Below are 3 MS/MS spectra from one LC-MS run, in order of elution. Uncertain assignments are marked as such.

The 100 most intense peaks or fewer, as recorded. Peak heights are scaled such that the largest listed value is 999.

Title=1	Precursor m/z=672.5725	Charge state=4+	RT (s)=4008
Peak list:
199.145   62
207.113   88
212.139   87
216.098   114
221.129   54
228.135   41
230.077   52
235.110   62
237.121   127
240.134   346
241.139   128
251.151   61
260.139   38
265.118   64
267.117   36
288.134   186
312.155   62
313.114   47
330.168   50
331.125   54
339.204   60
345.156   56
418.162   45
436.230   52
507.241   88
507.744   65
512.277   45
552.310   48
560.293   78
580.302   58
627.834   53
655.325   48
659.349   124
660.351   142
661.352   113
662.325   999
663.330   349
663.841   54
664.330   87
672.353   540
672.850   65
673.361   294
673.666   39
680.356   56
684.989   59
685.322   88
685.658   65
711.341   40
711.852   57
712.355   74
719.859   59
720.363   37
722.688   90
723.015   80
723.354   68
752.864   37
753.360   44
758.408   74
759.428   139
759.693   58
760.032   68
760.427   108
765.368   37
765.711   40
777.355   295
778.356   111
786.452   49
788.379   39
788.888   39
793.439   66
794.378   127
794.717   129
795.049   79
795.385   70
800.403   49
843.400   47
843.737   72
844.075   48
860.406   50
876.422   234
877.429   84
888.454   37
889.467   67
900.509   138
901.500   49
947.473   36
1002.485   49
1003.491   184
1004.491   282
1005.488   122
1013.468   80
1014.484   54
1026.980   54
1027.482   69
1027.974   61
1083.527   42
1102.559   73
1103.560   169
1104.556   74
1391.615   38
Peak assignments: no assignments
Best hit: not identified

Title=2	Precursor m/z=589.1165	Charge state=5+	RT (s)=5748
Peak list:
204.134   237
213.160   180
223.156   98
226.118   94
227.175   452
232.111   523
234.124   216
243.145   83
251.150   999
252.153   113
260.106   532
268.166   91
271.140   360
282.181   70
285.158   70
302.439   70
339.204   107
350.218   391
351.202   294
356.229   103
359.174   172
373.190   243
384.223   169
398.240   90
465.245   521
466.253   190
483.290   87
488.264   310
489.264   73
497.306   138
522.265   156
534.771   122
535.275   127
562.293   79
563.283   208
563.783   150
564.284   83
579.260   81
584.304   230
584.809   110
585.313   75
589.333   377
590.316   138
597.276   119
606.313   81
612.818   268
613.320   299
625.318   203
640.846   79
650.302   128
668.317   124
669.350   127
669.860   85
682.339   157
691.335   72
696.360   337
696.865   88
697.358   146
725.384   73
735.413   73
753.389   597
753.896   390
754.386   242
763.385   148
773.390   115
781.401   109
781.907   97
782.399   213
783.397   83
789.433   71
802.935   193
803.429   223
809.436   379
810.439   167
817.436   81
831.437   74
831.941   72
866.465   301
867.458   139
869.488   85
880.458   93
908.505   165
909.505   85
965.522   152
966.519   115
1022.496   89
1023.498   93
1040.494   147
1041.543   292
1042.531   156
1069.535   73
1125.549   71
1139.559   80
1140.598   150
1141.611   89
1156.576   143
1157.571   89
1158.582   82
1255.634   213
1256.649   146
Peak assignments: y2 +GK = 204.134 | y3 +F = 351.202 | y4 +H = 488.264 | y5 +H(+57.02) = 682.339 | y6 +A = 753.389 | y7 +L = 866.465 | y8 +V = 965.522 | y9 +C(+57.02) = 1125.549 | y9^2 = 563.283 | y10^2 +V = 612.818 | y11^2 +L = 669.350 | b2 +LH = 251.150 | b3 +V = 350.218 | b4 +D = 465.245 | b5 +P = 562.293 | b6 +E = 691.335 | b12^2 = 696.360 | b14^2 +NV = 802.935 | a2 = 223.156 | internal-GNV = 271.140 | internal-VC(+57.02)V = 359.174 | internal-LVC(+57.02) = 373.190 | internal-LGNV = 384.223 | internal-LLGN = 398.240 | b2 iso1 = 252.153 | b4 iso1 = 466.253 | y4 iso1 = 489.264 | y9^2 iso1 = 563.783 | y9^2 iso2 = 564.284 | y10^2 iso1 = 613.320 | b12^2 iso1 = 696.865 | y6 iso1 = 754.386 | y8 iso1 = 966.519
Best hit: LHVDPENFRLLGNVLVC(+57.02)VLAH(+57.02)HFGK
ID confidence: 30%

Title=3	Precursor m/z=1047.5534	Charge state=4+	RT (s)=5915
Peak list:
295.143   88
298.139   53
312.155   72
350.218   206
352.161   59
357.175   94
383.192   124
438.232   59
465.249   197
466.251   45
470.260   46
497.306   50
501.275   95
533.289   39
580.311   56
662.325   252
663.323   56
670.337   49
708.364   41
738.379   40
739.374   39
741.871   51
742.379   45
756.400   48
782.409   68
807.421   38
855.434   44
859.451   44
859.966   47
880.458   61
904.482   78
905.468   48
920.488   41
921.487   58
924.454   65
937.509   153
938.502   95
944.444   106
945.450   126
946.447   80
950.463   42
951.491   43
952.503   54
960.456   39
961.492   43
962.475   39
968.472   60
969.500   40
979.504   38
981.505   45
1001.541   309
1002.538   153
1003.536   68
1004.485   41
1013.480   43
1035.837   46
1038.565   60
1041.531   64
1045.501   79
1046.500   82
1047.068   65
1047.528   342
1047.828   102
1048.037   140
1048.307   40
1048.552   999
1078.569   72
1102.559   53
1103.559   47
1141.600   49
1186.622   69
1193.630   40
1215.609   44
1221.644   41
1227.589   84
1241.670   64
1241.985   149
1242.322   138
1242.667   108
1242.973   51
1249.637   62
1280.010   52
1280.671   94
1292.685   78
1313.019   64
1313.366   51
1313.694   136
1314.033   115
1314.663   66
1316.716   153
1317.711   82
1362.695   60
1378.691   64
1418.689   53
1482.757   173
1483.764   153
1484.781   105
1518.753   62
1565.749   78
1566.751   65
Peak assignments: y3 +YQK = 438.232 | y5 +AA = 580.311 | y6 +Q = 708.364 | y7 +V = 807.421 | y8 +P = 904.482 | y9 +P = 1001.541 | y9^2 = 501.275 | y11 +FT = 1249.637 | y12 +E = 1378.691 | y14^2 +GK = 782.409 | y17^3 +HHF = 662.325 | y33^3 = 1241.670 | y34^3 +D = 1280.010 | y35^3 +V = 1313.019 | b3 +LHV = 350.218 | b4 +D = 465.249 | b10 = 1221.644 | b11-H2O = 1316.716 | b17-H2O^2 = 951.491 | internal-VDP = 312.155 | internal-HVD = 352.161 | b4 iso1 = 466.251 | y9 iso1 = 1002.538 | y9 iso2 = 1003.536 | b11-H2O iso1 = 1317.711
Best hit: LHVDPENFRLLGNVLVCVLAHHFGKEFTPPVQAAYQK
ID confidence: 90%
Monoisotopic mass: 4186.1939 Da; Intensity explained: 27%; Protein match: Hemoglobin subunit beta (HBB, P68871); Protein positions: 97-133

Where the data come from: Sample from Homo sapiens. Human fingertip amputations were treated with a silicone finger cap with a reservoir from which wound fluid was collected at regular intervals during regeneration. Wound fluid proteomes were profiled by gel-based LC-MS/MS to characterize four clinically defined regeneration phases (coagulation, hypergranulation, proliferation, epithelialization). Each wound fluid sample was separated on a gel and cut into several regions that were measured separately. Experimental condition: material: wound fluid; clinical group: fingertip amputation wound; treatment: silicone finger cap. Digestion: trypsin. Acquired on Q Exactive HF.